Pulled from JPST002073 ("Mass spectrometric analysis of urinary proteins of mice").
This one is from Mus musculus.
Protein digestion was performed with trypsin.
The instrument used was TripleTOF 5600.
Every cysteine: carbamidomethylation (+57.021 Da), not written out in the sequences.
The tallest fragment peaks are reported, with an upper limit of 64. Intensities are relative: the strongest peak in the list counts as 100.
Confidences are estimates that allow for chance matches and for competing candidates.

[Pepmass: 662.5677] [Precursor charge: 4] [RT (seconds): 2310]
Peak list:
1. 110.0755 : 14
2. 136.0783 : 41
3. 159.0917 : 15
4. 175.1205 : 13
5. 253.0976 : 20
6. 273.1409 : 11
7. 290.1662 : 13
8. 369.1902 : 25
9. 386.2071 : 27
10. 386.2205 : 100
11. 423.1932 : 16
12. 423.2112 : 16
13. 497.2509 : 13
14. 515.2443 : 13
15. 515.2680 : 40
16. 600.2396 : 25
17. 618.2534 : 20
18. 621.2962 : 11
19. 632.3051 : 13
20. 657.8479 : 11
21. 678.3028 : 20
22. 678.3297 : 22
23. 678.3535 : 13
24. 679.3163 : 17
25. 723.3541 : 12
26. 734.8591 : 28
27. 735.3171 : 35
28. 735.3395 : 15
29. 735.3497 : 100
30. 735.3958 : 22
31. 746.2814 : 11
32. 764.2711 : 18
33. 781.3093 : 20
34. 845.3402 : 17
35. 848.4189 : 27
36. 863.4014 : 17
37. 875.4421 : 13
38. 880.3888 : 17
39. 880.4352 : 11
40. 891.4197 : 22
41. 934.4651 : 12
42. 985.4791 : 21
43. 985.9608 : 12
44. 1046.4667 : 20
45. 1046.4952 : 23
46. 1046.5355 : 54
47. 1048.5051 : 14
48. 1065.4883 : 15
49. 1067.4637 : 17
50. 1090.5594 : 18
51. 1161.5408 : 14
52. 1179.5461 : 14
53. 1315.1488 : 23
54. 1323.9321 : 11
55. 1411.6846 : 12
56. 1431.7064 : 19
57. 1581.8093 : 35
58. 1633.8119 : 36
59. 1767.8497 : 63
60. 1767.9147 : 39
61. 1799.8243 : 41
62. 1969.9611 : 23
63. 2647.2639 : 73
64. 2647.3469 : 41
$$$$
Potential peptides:
1) SSGNSGQYVWIGLHDPTLGYEPNR, confident, 99%
Molecular formula: C117H171N33O38
Calculated monoisotopic mass: 2646.2463 Da
Error: -1.7 ppm
Intensity explained: 51%
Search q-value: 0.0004
Protein match: Regenerating islet-derived protein 3-gamma (Reg3g, O09049)
Residues: 94-117
Assigned peaks: imm(Y) = 136.0783; imm(W) = 159.0917; y1 = 175.1205; y3-NH3 = 369.1902; y3 = 386.2205; y4-H2O = 497.2509; y9-NH3 2+ = 515.2443; b7-H2O = 600.2396; b7 = 618.2534; y5 = 678.3297; y13 2+ = 734.8591; y6 = 735.3395; b8-NH3 = 764.2711; b8 = 781.3093; y7 = 848.4189; y15-H2O 2+ = 875.4421; b9 = 880.3888; b17-H2O 2+ = 891.4197; b19 2+ = 985.4791; y9 = 1046.5355; y10 = 1161.5408; b11 = 1179.5461; y12 = 1411.6846; y14 = 1581.8093; y15 = 1767.8497; b17 = 1799.8243; b19 = 1969.9611; p = 2647.2639